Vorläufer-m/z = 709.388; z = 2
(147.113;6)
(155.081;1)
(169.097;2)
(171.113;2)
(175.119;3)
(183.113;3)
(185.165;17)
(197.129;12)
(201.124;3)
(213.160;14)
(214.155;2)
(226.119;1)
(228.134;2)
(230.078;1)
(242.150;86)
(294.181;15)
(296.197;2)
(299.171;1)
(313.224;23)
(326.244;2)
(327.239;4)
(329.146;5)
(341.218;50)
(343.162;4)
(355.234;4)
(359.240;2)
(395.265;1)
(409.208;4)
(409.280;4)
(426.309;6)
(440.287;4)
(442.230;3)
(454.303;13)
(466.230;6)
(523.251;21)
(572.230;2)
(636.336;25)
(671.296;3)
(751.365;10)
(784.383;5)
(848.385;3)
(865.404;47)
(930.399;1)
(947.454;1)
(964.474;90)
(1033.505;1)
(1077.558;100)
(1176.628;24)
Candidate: GALVIVNDLGGDFK
How sure: very high
Modifications: none
Elemental formula: C64H104N16O20
Matched intensity: 91%
Protein's organism: Mus musculus
Order taken from the database: G1-L3
Fragment matches:
1077.56  y(10)
964.47  y(9)
242.15  b(3)
341.22  b(4)
865.40  y(8)
636.34  y(6)
1176.63  y(11)
313.22  a(4)
523.25  y(5)
185.17  internal LV-CO
294.18  y(2)
213.16  internal LV
454.30  b(5)
751.37  y(7)
426.31  a(5)
466.23  y(4)
147.11  y(1)
329.15  internal VND
343.16  internal NDL
409.21  y(3)
442.23  internal IVND
848.39  y(8)-NH3
228.13  internal LGG
171.11  internal LG
214.16  a(3)
326.24  internal LVI
947.45  y(9)-NH3
230.08  internal ND

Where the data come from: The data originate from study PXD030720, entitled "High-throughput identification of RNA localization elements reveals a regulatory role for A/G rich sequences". The sample comes from Mus musculus. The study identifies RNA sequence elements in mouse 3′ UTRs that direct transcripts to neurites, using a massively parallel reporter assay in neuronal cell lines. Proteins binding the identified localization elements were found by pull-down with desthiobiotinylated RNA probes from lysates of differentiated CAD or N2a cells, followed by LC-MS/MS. Sample details: material: RNA pull-down eluate from differentiated neuronal cell lysate; extract: desthiobiotinylated RNA affinity purification. Digestion: trypsin. Spectra were acquired on Q Exactive HF. Charge deconvolution was applied to those fragments whose charge was readable.